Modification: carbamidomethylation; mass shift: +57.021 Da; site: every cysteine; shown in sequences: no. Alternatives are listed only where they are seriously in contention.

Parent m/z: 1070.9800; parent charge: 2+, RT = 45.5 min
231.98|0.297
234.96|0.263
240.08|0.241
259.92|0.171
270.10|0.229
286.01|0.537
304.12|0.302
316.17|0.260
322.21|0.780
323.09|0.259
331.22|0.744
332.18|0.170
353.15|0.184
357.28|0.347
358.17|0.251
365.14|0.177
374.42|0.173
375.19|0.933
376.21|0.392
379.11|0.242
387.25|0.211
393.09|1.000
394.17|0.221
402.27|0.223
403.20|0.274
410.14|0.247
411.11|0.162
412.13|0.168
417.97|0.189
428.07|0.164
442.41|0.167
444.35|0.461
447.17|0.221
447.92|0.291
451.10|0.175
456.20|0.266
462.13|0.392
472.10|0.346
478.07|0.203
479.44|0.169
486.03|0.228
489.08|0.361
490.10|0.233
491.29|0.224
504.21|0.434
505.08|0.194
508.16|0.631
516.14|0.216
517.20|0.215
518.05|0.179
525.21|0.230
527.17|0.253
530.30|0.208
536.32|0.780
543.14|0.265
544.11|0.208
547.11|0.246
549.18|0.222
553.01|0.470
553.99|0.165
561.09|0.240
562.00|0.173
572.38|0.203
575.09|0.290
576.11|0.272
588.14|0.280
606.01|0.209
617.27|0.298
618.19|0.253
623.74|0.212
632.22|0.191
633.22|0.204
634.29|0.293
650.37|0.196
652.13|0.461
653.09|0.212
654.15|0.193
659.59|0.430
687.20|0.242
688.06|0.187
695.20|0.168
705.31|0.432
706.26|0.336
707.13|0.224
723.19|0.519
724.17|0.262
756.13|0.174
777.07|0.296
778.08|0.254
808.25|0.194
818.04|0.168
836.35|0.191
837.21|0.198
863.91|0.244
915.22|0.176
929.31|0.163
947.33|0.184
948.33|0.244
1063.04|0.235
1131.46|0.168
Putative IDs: {"SSM(+15.99)ACVALPTCGLAMAEAER": 0.99}
Modifications: oxidation on M3
Elemental formula: C85H145N25O31S4
Calculated monoisotopic mass: 2139.9421 Da
Mass error: +1.6 ppm
Bond coverage: 10 of 19
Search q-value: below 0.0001
Organism: Bacillus subtilis
Fragment assignments:
  304.12 y2
  365.14 a4
  375.19 y3
  393.09 b4
  394.17 b4+i
  504.21 y4
  505.08 y4+i
  553.01 b5
  553.99 b5+i
  575.09 y5
  652.13 b6
  653.09 b6+i
  695.20 a7
  705.31 b7-H2O
  723.19 b7
  724.17 b7+i
  836.35 b8
  947.33 y9

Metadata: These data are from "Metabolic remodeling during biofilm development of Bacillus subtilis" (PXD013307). The biological source of the sample is Bacillus subtilis subsp. subtilis NCIB 3610 = ATCC 6051 = DSM 10. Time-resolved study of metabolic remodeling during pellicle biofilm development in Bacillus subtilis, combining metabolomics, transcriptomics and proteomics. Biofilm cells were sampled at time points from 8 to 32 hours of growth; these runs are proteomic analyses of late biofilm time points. Recorded for this sample: strain: NCIB 3610; material: pellicle biofilm cells; time: 32 h. Protein cleavage by trypsin. Acquired with HCD fragmentation. Fragments were measured at unit resolution, so match them within 0.5 m/z.